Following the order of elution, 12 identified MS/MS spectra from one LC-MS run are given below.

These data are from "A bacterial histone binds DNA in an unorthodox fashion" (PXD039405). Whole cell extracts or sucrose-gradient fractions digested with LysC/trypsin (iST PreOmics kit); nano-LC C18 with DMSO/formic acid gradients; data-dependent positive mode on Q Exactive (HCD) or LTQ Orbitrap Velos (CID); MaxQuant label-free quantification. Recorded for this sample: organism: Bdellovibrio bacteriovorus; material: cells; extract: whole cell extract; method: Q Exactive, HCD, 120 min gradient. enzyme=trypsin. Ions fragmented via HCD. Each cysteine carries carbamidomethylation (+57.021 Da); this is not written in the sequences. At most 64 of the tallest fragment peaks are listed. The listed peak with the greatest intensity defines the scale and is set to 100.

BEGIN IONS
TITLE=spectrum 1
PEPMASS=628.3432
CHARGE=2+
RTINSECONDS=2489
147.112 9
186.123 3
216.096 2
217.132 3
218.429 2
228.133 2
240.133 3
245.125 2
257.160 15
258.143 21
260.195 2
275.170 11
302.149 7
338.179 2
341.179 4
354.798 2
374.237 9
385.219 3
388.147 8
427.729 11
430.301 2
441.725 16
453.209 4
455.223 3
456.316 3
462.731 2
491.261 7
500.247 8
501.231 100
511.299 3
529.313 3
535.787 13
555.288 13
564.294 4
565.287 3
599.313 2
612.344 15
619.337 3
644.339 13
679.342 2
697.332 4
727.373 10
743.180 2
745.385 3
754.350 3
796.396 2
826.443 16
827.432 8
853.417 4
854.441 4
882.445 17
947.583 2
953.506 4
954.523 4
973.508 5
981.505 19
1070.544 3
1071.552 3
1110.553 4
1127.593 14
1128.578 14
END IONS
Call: KGPFVDTHVQK
Reliability: very high
Formula: C57H90N16O16 | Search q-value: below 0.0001
Labelled peaks: 258.143 y2-NH3 | 981.505 b9 | 882.445 b8 | 826.443 y7 | 441.725 b8 2+ | 257.160 y2-H2O | 612.344 y5 | 1127.593 y10 | 535.787 y9 2+ | 644.339 b6 | 555.288 b10 2+ | 275.170 y2 | 727.373 y6 | 374.237 y3 | 147.112 y1 | 302.149 int(GPF) | 491.261 b9 2+ | 973.508 y8 | 564.294 y10 2+ | 1110.553 y10-NH3 | 453.209 int(VDTH) | 697.332 int(PFVDTH) | 217.132 int(PF-CO) | 619.337 precursor-H2O 2+ | 745.385 b7 | 186.123 b2 | 529.313 b5 | 511.299 y4 | 245.125 int(PF) | 338.179 int(THV) | 228.133 int(VQ)

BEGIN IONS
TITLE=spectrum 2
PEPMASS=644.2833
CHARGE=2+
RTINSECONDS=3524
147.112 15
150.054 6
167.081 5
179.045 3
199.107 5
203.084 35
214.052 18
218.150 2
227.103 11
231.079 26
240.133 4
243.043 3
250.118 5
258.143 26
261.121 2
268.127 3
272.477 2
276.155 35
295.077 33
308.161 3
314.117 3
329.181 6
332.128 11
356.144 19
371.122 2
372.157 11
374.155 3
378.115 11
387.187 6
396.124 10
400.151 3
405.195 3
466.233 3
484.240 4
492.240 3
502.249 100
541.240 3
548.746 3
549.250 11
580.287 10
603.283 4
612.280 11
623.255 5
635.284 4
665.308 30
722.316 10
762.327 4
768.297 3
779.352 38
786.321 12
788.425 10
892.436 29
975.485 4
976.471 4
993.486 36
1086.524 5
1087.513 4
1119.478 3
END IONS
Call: M(+15.99)M(+15.99)TLNYPEEK
Reliability: very high
Formula: C54H86N12O20S2 | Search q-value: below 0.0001
Labelled peaks: 502.249 y4 | 779.352 y6 | 993.486 y8 | 276.155 y2 | 295.077 b2 | 665.308 y5 | 892.436 y7 | 231.079 b2-CH4SO | 258.143 y2-H2O | 356.144 int(PEE) | 147.112 y1 | 786.321 b6 | 227.103 int(PE) | 378.115 b3-H2O | 612.280 precursor-CH4SO 2+ | 332.128 b3-CH4SO | 396.124 b3 | 722.316 b6-CH4SO | 387.187 y3-H2O | 329.181 int(TLN) | 623.255 b5 | 199.107 int(PE-CO) | 484.240 y4-H2O | 762.327 y6-NH3 | 492.240 int(TLNY) | 768.297 b6-H2O | 405.195 y3 | 261.121 int(YP)

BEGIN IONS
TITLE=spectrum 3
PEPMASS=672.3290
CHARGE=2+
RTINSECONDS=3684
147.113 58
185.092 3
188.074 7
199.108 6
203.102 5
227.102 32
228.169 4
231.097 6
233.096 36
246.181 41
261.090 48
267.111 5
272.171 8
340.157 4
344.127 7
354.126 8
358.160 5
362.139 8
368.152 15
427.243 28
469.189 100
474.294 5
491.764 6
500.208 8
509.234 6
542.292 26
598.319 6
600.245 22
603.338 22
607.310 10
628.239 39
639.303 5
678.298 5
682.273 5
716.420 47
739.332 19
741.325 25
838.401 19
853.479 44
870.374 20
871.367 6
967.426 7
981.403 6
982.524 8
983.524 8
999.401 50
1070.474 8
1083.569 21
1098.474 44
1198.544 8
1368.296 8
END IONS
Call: METEHIEEVVK
Reliability: very high
Formula: C57H94N14O21S | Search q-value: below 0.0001
Labelled peaks: 147.113 y1 | 999.401 b8 | 261.090 b2 | 716.420 y6 | 1098.474 b9 | 853.479 y7 | 246.181 y2 | 628.239 b5 | 233.096 a2 | 427.243 y7 2+ | 542.292 y9 2+ | 741.325 b6 | 603.338 y5 | 600.245 a5 | 1083.569 y9 | 870.374 b7 | 983.524 y8 13C | 362.139 b3 | 982.524 y8 | 500.208 b8 2+ | 344.127 b3-H2O | 491.764 y8 2+ | 509.234 int(EHIE) | 981.403 b8-H2O | 231.097 int(ET) | 267.111 int(EH) | 358.160 int(EEV) | 474.294 y4 | 203.102 int(ET-CO) | 228.169 y2-H2O

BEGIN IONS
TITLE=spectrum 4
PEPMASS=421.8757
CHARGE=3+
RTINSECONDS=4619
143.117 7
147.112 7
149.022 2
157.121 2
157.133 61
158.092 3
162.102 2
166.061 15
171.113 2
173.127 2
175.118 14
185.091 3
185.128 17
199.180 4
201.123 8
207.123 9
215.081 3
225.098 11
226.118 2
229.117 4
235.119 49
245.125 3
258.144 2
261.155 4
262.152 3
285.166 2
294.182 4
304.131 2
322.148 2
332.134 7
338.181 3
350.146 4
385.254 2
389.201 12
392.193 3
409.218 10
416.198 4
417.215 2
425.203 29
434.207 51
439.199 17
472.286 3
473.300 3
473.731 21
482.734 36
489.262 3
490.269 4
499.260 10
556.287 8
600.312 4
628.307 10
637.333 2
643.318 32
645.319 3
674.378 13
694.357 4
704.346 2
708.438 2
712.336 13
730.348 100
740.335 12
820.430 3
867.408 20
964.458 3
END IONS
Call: ALDPHSSFFSR
Reliability: very high
Formula: C57H82N16O17 | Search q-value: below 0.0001
Labelled peaks: 730.348 y6 | 157.133 a2 | 434.207 y7 2+ | 235.119 int(PH) | 482.734 y8 2+ | 643.318 y5 | 425.203 y7-H2O 2+ | 473.731 y8-H2O 2+ | 867.408 y7 | 185.128 b2 | 175.118 y1 | 712.336 y6-H2O | 225.098 int(HS) | 409.218 y3 | 207.123 int(PH-CO) | 556.287 y4 | 201.123 int(LD-CO) | 229.117 int(LD) | 416.198 precursor-NH3 3+ | 350.146 int(DPH) | 158.092 y1-NH3 | 245.125 y2-NH3 | 392.193 y3-NH3 | 964.458 y8 | 262.152 y2 | 322.148 int(PHS)

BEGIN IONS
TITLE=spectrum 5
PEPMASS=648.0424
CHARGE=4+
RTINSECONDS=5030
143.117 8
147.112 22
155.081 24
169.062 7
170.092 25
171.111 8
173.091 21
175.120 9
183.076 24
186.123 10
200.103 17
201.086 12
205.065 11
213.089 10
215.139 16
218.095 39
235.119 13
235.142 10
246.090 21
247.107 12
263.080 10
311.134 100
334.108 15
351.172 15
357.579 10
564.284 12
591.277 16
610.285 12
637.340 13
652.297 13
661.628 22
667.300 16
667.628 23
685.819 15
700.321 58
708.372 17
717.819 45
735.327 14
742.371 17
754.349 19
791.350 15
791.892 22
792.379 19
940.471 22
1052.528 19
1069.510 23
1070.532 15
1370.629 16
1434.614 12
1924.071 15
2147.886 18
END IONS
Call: EAQYVCGPHLPYDEASAHEM(+15.99)IR
Reliability: high
Formula: C111H165N31O37S2 | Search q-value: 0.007
Labelled peaks: 311.134 b3-H2O | 717.819 y12 2+ | 183.076 b2-H2O | 173.091 a2 | 754.349 y19 3+ | 1370.629 y12-CH4SO | 591.277 b5 | 685.819 y12-CH4SO 2+ | 351.172 y5 2+ | 637.340 y5-CH4SO | 201.086 b2 | 1434.614 y12 | 564.284 y4 | 175.120 y1

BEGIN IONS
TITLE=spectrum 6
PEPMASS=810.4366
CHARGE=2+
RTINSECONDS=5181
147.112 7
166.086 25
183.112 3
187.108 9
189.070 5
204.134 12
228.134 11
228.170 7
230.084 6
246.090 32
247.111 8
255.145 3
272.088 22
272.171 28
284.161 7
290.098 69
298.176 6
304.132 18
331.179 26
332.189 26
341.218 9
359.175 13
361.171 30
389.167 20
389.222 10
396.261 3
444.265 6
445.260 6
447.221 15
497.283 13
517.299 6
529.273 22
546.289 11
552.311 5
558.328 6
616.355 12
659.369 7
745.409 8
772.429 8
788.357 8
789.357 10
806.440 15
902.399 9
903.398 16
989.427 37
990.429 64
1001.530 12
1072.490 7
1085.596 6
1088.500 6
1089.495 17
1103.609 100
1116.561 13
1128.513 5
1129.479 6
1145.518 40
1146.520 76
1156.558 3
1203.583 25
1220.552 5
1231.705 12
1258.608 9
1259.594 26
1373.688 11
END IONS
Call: SSDVKPTVFLVDGAGK
Reliability: very high
Formula: C72H118N18O24 | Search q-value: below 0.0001
Labelled peaks: 1103.609 y11 | 290.098 b3 | 361.171 a4 | 332.189 y4 | 272.088 b3-H2O | 389.167 b4 | 447.221 y5 | 806.440 y8 | 616.355 y12 2+ | 204.134 y2 | 1231.705 y12 | 546.289 y6 | 187.108 y2-NH3 | 147.112 y1 | 659.369 y7 | 1085.596 y11-H2O | 558.328 int(PTVFL) | 298.176 int(PTV) | 552.311 y11 2+
Probable second peptide in the scan: MGGLLGVSNGSDQEPR/2 at m/z 808.89, with 189.070 b2 | 246.090 b3 | 272.171 y2 | 359.175 b4 | 529.273 y4 | 788.357 y7 | 902.399 y8 | 989.427 y9 | 1088.500 b12 | 1145.518 y11 | 1258.608 y12

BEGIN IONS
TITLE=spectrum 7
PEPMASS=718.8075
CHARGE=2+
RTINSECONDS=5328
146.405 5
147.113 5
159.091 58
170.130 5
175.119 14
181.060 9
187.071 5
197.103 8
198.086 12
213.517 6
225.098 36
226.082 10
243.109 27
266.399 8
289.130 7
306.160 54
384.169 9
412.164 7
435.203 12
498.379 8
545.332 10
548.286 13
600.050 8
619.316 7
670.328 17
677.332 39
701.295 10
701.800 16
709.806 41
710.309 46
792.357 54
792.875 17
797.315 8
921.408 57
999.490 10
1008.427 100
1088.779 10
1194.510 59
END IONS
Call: QNWSEDEIEMR
Reliability: very high
Formula: C59H89N17O23S | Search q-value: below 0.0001
Labelled peaks: 1008.427 y8 | 1194.510 y9 | 159.091 Imm-W | 306.160 y2 | 792.357 y6 | 710.309 precursor-H2O 2+ 13C | 709.806 precursor-H2O 2+ | 677.332 y5 | 225.098 b2-H2O | 243.109 b2 | 175.119 y1 | 548.286 y4 | 435.203 y3 | 226.082 b2-NH3 | 412.164 b3-NH3 | 289.130 y2-NH3

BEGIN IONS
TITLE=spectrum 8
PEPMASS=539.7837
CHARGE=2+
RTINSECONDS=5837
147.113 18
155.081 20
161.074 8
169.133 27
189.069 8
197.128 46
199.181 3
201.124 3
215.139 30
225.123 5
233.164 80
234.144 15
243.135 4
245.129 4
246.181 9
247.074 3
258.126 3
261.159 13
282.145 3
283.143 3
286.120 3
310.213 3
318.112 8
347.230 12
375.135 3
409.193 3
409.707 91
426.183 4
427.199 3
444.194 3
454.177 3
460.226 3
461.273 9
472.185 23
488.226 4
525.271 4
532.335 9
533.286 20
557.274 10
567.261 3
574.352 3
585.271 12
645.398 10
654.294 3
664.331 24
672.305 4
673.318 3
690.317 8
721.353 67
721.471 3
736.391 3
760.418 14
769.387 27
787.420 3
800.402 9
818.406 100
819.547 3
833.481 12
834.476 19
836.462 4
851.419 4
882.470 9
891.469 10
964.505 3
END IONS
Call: FLPGMGELSK
Reliability: very high
Formula: C49H79N11O14S | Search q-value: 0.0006
Labelled peaks: 818.406 y8 | 409.707 y8 2+ | 233.164 a2 | 721.353 y7 | 215.139 int(EL-CO) | 664.331 y6 | 472.185 int(PGMGE) | 155.081 int(PG) | 147.113 y1 | 234.144 y2 | 261.159 b2 | 585.271 int(PGMGEL) | 347.230 y3 | 800.402 y8-H2O | 318.112 int(MGE) | 189.069 int(GM) | 161.074 int(GM-CO) | 225.123 int(EL-H2O) | 243.135 int(EL) | 375.135 int(GMGE) | 286.120 int(PGM) | 201.124 int(LS)

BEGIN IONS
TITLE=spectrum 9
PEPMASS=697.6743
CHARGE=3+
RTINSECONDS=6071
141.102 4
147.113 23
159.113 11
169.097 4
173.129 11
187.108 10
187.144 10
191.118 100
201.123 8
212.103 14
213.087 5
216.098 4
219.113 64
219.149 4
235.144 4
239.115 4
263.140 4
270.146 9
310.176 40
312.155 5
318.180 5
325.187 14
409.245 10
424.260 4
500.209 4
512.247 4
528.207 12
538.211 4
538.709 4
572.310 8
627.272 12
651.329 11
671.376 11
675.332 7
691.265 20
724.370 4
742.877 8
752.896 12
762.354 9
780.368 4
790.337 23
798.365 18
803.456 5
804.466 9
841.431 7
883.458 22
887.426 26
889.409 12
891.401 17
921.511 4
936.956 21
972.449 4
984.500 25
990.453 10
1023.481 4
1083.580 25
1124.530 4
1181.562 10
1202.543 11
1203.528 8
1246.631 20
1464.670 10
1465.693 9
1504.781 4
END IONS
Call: AFVSSDTHYVTPDVYVYK
Reliability: very high
Formula: C98H139N21O30 | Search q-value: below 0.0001
Labelled peaks: 191.118 a2 | 219.113 b2 | 310.176 y2 | 887.426 y15 2+ | 1083.580 y9 | 984.500 y8 | 147.113 y1 | 883.458 y7 | 936.956 y16 2+ | 1246.631 y10 | 671.376 y5 | 173.129 int(VT-CO) | 159.113 int(VS-CO) | 187.108 int(VS) | 409.245 y3 | 201.123 int(VT) | 572.310 y4 | 742.877 y12 2+ | 312.155 int(PDV) | 213.087 int(PD) | 318.180 b3 | 235.144 int(YV-CO) | 263.140 int(YV) | 169.097 int(VS-H2O) | 239.115 int(TH)

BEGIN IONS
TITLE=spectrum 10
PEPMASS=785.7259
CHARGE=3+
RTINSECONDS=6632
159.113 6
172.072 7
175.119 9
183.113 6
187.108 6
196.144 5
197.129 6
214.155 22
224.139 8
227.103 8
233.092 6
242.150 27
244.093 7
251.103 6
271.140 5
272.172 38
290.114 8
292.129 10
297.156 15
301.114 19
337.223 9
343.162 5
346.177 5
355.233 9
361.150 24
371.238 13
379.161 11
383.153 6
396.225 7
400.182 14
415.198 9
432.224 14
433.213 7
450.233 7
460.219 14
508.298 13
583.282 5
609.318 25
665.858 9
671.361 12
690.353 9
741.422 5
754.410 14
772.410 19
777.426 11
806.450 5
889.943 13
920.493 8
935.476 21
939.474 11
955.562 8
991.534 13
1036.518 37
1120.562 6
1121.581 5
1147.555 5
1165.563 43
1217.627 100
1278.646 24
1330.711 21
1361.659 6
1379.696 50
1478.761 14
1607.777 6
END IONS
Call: AGYSVVGNEVTLETYTYHVPR
Reliability: very high
Formula: C106H159N27O34 | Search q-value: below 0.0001
Labelled peaks: 1379.696 y11 | 1165.563 y9 | 272.172 y2 | 1036.518 y8 | 1278.646 y10 | 361.150 b4-H2O | 935.476 y7 | 301.114 int(GNE) | 772.410 y6 | 460.219 b5-H2O | 1478.761 y12 | 400.182 int(VGNE) | 371.238 y3 | 508.298 y4 | 889.943 y15 2+ | 671.361 y5 | 939.474 y16 2+ | 379.161 b4 | 292.129 b3 | 175.119 y1 | 690.353 y11 2+ | 172.072 int(GN) | 244.093 int(NE) | 187.108 int(SV) | 233.092 int(YS-H2O) | 197.129 int(VP) | 159.113 int(SV-CO) | 251.103 int(YS) | 583.282 y9 2+ | 271.140 int(VGN) | 1147.555 y9-H2O | 343.162 int(NEV)

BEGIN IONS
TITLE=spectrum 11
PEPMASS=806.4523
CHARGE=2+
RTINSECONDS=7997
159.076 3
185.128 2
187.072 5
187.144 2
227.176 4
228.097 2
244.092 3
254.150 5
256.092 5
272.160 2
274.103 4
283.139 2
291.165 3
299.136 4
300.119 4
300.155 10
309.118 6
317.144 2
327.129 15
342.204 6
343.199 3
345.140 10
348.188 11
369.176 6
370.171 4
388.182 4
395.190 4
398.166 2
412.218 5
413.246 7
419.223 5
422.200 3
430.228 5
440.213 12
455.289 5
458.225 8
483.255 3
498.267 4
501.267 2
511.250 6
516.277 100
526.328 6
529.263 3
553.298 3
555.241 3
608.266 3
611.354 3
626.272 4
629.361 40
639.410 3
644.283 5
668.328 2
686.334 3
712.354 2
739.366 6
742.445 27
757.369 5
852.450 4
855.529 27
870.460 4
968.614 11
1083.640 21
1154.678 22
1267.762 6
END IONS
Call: ADGTLADLLILPAGGSK
Reliability: very high
Formula: C71H122N18O24 | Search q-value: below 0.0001
Labelled peaks: 516.277 y6 | 629.361 y7 | 855.529 y9 | 742.445 y8 | 1154.678 y12 | 1083.640 y11 | 327.129 b4-H2O | 440.213 b5-H2O | 968.614 y10 | 348.188 y4 | 345.140 b4 | 300.155 int(LAD) | 458.225 b5 | 342.204 int(DLL) | 511.250 b6-H2O | 739.366 b8-H2O | 1267.762 y13 | 254.150 int(GTL-H2O) | 419.223 y5 | 430.228 a5 | 455.289 int(DLLI) | 644.283 b7 | 757.369 b8 | 187.072 b2 | 256.092 int(DGT-H2O) | 370.171 int(PAGGS) | 498.267 y6-H2O | 626.272 b7-H2O | 852.450 b9-H2O | 870.460 b9 | 227.176 int(LL) | 274.103 int(DGT) | 244.092 b3 | 611.354 y7-H2O | 291.165 y3 | 343.199 int(GTLA) | 159.076 a2 | 529.263 b6 | 283.139 int(PAGG) | 317.144 a4 | 501.267 a6 | 185.128 int(LA) | 272.160 int(GTL)

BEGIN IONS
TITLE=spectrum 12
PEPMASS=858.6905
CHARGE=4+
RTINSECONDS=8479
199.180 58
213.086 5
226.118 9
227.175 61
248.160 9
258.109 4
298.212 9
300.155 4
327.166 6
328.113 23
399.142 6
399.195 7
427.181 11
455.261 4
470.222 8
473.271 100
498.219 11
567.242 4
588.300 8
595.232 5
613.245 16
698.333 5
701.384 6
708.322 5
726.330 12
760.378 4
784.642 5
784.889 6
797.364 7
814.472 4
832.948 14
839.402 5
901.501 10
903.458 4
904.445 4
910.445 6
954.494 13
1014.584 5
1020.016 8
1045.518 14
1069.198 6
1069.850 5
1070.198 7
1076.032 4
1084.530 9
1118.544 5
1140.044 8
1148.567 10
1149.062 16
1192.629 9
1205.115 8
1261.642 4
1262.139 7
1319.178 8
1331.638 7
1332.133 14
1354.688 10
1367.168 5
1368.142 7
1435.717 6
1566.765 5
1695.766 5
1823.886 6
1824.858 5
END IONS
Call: LLAPDDVADLIQEMGADHREDILSLLDPQTK
Reliability: very high
Formula: C148H243N39O52S | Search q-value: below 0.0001
Labelled peaks: 473.271 y4 | 227.175 b2 | 199.180 a2 | 328.113 int(PDD) | 1149.062 y20 2+ 13C | 613.245 int(PDDVAD) | 832.948 y14 2+ | 1045.518 y28 3+ | 954.494 y17 2+ | 498.219 int(PDDVA) | 427.181 int(PDDV) | 1354.688 y24 2+ | 901.501 y8 | 1148.567 y20 2+ | 226.118 int(PQ) | 248.160 y2 | 298.212 b3 | 1084.530 y19 2+ | 1020.016 y18 2+ | 1140.044 y20-NH3 2+ | 1319.178 y23 2+ | 588.300 y5 | 1205.115 y21 2+ | 1262.139 y22 2+ 13C | 327.166 int(PQT) | 701.384 y6 | 1069.198 y29 3+ | 910.445 b9 | 213.086 int(PD) | 1014.584 y9 | 814.472 y7 | 455.261 y4-H2O | 1261.642 y22 2+ | 903.458 y24 3+ | 1076.032 y19-NH3 2+ | 258.109 int(QE) | 300.155 int(ADL)